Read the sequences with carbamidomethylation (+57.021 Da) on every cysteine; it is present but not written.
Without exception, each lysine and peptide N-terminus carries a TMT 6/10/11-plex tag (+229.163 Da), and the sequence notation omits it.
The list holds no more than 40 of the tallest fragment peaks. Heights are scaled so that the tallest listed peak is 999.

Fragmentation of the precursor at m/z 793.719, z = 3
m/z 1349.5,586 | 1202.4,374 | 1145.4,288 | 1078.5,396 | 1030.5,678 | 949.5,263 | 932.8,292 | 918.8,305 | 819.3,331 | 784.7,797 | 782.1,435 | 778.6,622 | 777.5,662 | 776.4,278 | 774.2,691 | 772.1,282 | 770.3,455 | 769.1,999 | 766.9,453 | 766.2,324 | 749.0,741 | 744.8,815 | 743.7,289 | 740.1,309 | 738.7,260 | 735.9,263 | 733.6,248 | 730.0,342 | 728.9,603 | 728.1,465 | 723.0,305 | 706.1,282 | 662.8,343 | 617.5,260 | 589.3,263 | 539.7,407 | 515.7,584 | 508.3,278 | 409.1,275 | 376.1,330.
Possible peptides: no confident match
Measured neutral mass: 2378.135 Da

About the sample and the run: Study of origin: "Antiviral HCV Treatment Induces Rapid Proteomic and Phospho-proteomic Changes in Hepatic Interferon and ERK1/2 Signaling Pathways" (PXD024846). Organism of origin: Homo sapiens. Sample details: material: liver biopsy; clinical group: chronic hepatitis C virus infection; treatment: before and after direct-acting antiviral therapy mixed in TMT plex. What were the spectra measured on? Orbitrap Fusion. Low-resolution MS/MS; allow 0.5 m/z on fragment masses.